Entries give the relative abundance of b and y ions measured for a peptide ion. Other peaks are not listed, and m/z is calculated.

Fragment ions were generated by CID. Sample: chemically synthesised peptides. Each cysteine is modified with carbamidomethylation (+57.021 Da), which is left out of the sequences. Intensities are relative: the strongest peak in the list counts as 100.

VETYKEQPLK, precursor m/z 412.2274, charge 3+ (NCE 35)
```text
m/z=229.118 | i=12 | label=b2
m/z=311.166 | i=1 | label=b5(2+)
m/z=330.166 | i=2 | label=b3
m/z=357.250 | i=2 | label=y3
m/z=371.727 | i=2 | label=y6(2+)
m/z=453.258 | i=3 | label=y7(2+)
m/z=503.782 | i=100 | label=y8(2+)
m/z=544.785 | i=2 | label=b9(2+)
m/z=568.303 | i=13 | label=y9(2+)
m/z=614.351 | i=3 | label=y5
```

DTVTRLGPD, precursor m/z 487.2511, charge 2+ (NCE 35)
```text
m/z=217.082 | i=18 | label=b2
m/z=231.098 | i=38 | label=y2
m/z=288.119 | i=25 | label=y3
m/z=316.150 | i=7 | label=b3
m/z=372.206 | i=4 | label=b7(2+)
m/z=379.214 | i=34 | label=y7(2+)
m/z=401.203 | i=33 | label=y4
m/z=417.198 | i=10 | label=b4
m/z=420.732 | i=10 | label=b8(2+)
m/z=429.738 | i=9 | label=y8(2+)
m/z=557.304 | i=22 | label=y5
m/z=573.299 | i=42 | label=b5
m/z=658.352 | i=100 | label=y6
m/z=686.383 | i=34 | label=b6
m/z=743.405 | i=44 | label=b7
m/z=757.420 | i=55 | label=y7
m/z=858.468 | i=1 | label=y8
```

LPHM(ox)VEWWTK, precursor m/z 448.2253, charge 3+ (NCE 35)
```text
m/z=248.160 | i=3 | label=y2
m/z=297.657 | i=3 | label=b5(2+)
m/z=310.663 | i=2 | label=y4(2+)
m/z=348.203 | i=10 | label=b3
m/z=362.178 | i=17 | label=b6(2+)
m/z=434.240 | i=8 | label=y3
m/z=495.238 | i=2 | label=b4
m/z=498.236 | i=3 | label=y7(2+)
m/z=548.258 | i=1 | label=b8(2+)
m/z=566.766 | i=5 | label=y8(2+)
m/z=594.307 | i=3 | label=b5
m/z=615.292 | i=100 | label=y9(2+)
m/z=620.319 | i=24 | label=y4
m/z=723.349 | i=3 | label=b6
m/z=749.362 | i=6 | label=y5
m/z=848.430 | i=1 | label=y6
m/z=995.466 | i=1 | label=y7
```

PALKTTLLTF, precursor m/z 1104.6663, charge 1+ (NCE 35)
```text
m/z=410.276 | i=6 | label=b4
m/z=493.302 | i=2 | label=y4
m/z=511.324 | i=4 | label=b5
m/z=594.350 | i=3 | label=y5
m/z=612.372 | i=4 | label=b6
m/z=725.456 | i=32 | label=b7
m/z=823.492 | i=6 | label=y7
m/z=838.540 | i=100 | label=b8
m/z=936.576 | i=3 | label=y8
m/z=939.587 | i=82 | label=b9
```

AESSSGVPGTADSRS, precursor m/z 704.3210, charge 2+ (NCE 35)
```text
m/z=349.183 | i=2 | label=y3
m/z=464.210 | i=2 | label=y4
m/z=535.247 | i=2 | label=y5
m/z=604.281 | i=3 | label=y13(2+)
m/z=618.273 | i=23 | label=b7
m/z=651.800 | i=2 | label=b14(2+)
m/z=772.347 | i=3 | label=b9
m/z=790.369 | i=100 | label=y8
m/z=873.395 | i=1 | label=b10
m/z=889.437 | i=2 | label=y9
m/z=944.432 | i=1 | label=b11
m/z=946.459 | i=5 | label=y10
m/z=1033.491 | i=2 | label=y11
m/z=1059.459 | i=1 | label=b12
```

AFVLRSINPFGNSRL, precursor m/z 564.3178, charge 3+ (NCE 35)
```text
m/z=219.113 | i=12 | label=b2
m/z=245.143 | i=2 | label=y4(2+)
m/z=273.653 | i=2 | label=y5(2+)
m/z=318.181 | i=7 | label=b3
m/z=375.235 | i=2 | label=y3
m/z=394.245 | i=4 | label=b7(2+)
m/z=395.714 | i=87 | label=y7(2+)
m/z=431.265 | i=2 | label=b4
m/z=451.266 | i=17 | label=b8(2+)
m/z=452.735 | i=26 | label=y8(2+)
m/z=489.278 | i=8 | label=y4
m/z=499.793 | i=14 | label=b9(2+)
m/z=546.299 | i=49 | label=y5
m/z=552.793 | i=11 | label=y10(2+)
m/z=573.327 | i=5 | label=b10(2+)
m/z=587.366 | i=3 | label=b5
m/z=601.838 | i=8 | label=b11(2+)
m/z=630.844 | i=7 | label=y11(2+)
m/z=658.859 | i=2 | label=b12(2+)
m/z=674.398 | i=2 | label=b6
m/z=687.386 | i=25 | label=y12(2+)
m/z=693.368 | i=8 | label=y6
m/z=702.375 | i=1 | label=b13(2+)
m/z=736.920 | i=100 | label=y13(2+)
m/z=780.426 | i=4 | label=b14(2+)
m/z=787.482 | i=14 | label=b7
m/z=790.421 | i=30 | label=y7
m/z=810.454 | i=2 | label=y14(2+)
m/z=901.525 | i=34 | label=b8
m/z=904.464 | i=10 | label=y8
```

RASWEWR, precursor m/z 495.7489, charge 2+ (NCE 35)
```text
m/z=175.119 | i=5 | label=y1
m/z=361.198 | i=100 | label=y2
m/z=501.257 | i=4 | label=b4
m/z=630.299 | i=98 | label=b5
m/z=676.320 | i=1 | label=y4
m/z=763.352 | i=4 | label=y5
m/z=816.379 | i=9 | label=b6
m/z=834.389 | i=7 | label=y6
```

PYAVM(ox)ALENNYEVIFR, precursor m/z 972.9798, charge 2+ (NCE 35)
```text
m/z=322.187 | i=20 | label=y2
m/z=332.160 | i=18 | label=b3
m/z=431.229 | i=18 | label=b4
m/z=435.271 | i=34 | label=y3
m/z=534.340 | i=26 | label=y4
m/z=578.264 | i=13 | label=b5
m/z=592.291 | i=1 | label=y9(2+)
m/z=649.301 | i=26 | label=b6
m/z=663.382 | i=22 | label=y5
m/z=757.869 | i=2 | label=y12(2+)
m/z=762.385 | i=33 | label=b7
m/z=807.403 | i=5 | label=y13(2+)
m/z=826.446 | i=21 | label=y6
m/z=842.922 | i=7 | label=y14(2+)
m/z=891.428 | i=30 | label=b8
m/z=924.453 | i=5 | label=y15(2+)
m/z=940.489 | i=68 | label=y7
m/z=1005.471 | i=11 | label=b9
m/z=1054.532 | i=66 | label=y8
m/z=1119.514 | i=8 | label=b10
m/z=1183.574 | i=100 | label=y9
m/z=1282.577 | i=8 | label=b11
m/z=1296.658 | i=60 | label=y10
m/z=1367.695 | i=52 | label=y11
m/z=1411.620 | i=9 | label=b12
m/z=1510.688 | i=24 | label=b13
m/z=1514.731 | i=45 | label=y12
m/z=1613.799 | i=12 | label=y13
m/z=1623.772 | i=15 | label=b14
m/z=1684.836 | i=9 | label=y14
m/z=1770.841 | i=6 | label=b15
```

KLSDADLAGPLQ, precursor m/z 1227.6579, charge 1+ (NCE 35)
```text
m/z=357.213 | i=2 | label=y3
m/z=414.235 | i=7 | label=y4
m/z=444.245 | i=2 | label=b4
m/z=485.272 | i=3 | label=y5
m/z=515.282 | i=4 | label=b5
m/z=598.356 | i=11 | label=y6
m/z=630.309 | i=18 | label=b6
m/z=713.383 | i=2 | label=y7
m/z=743.393 | i=21 | label=b7
m/z=784.420 | i=9 | label=y8
m/z=814.430 | i=61 | label=b8
m/z=871.452 | i=35 | label=b9
m/z=968.505 | i=5 | label=b10
m/z=986.479 | i=4 | label=y10
m/z=1081.589 | i=100 | label=b11
m/z=1099.563 | i=6 | label=y11
```

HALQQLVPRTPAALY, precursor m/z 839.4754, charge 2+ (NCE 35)
```text
m/z=322.187 | i=1 | label=b3
m/z=450.246 | i=4 | label=b4
m/z=534.292 | i=3 | label=y5
m/z=578.305 | i=5 | label=b5
m/z=635.340 | i=1 | label=y6
m/z=656.878 | i=6 | label=b12(2+)
m/z=678.885 | i=3 | label=y12(2+)
m/z=691.389 | i=13 | label=b6
m/z=692.396 | i=28 | label=b13(2+)
m/z=735.427 | i=5 | label=y13(2+)
m/z=748.938 | i=44 | label=b14(2+)
m/z=790.457 | i=67 | label=b7
m/z=791.441 | i=20 | label=y7
m/z=887.510 | i=2 | label=b8
m/z=888.494 | i=100 | label=y8
m/z=987.562 | i=20 | label=y9
m/z=1043.611 | i=2 | label=b9
m/z=1100.646 | i=11 | label=y10
m/z=1144.659 | i=6 | label=b10
m/z=1228.705 | i=9 | label=y11
m/z=1356.763 | i=9 | label=y12
m/z=1383.786 | i=1 | label=b13
m/z=1469.848 | i=14 | label=y13
m/z=1540.885 | i=2 | label=y14
```

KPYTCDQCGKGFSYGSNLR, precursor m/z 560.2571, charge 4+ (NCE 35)
```text
m/z=226.155 | i=4 | label=b2
m/z=245.637 | i=4 | label=b4(2+)
m/z=273.653 | i=11 | label=y5(2+)
m/z=288.203 | i=4 | label=y2
m/z=355.185 | i=15 | label=y6(2+)
m/z=383.165 | i=4 | label=b6(2+)
m/z=389.218 | i=6 | label=b3
m/z=398.701 | i=6 | label=y7(2+)
m/z=402.246 | i=11 | label=y3
m/z=432.522 | i=3 | label=b11(3+)
m/z=447.195 | i=21 | label=b7(2+)
m/z=449.215 | i=3 | label=y12(3+)
m/z=472.235 | i=13 | label=y8(2+)
m/z=481.545 | i=3 | label=b12(3+)
m/z=489.278 | i=18 | label=y4
m/z=490.266 | i=8 | label=b4
m/z=491.902 | i=10 | label=y13(3+)
m/z=500.746 | i=3 | label=y9(2+)
m/z=510.555 | i=21 | label=b13(3+)
m/z=527.210 | i=20 | label=b8(2+)
m/z=530.244 | i=7 | label=y14(3+)
m/z=546.299 | i=82 | label=y5
m/z=583.917 | i=21 | label=b15(3+)
m/z=593.304 | i=17 | label=y11(2+)
m/z=612.927 | i=6 | label=b16(3+)
m/z=617.270 | i=4 | label=y16(3+)
m/z=619.768 | i=3 | label=b10(2+)
m/z=648.279 | i=4 | label=b11(2+)
m/z=650.297 | i=4 | label=b5
m/z=650.942 | i=4 | label=b17(3+)
m/z=671.625 | i=7 | label=y17(3+)
m/z=673.320 | i=37 | label=y12(2+)
m/z=688.637 | i=4 | label=b18(3+)
m/z=703.975 | i=3 | label=y18(3+)
m/z=709.363 | i=18 | label=y6
m/z=721.813 | i=30 | label=b12(2+)
m/z=737.349 | i=4 | label=y13(2+)
m/z=765.324 | i=100 | label=b6
m/z=794.862 | i=4 | label=y14(2+)
m/z=796.395 | i=3 | label=y7
m/z=846.861 | i=37 | label=b14(2+)
m/z=875.372 | i=8 | label=b15(2+)
m/z=893.382 | i=3 | label=b7
```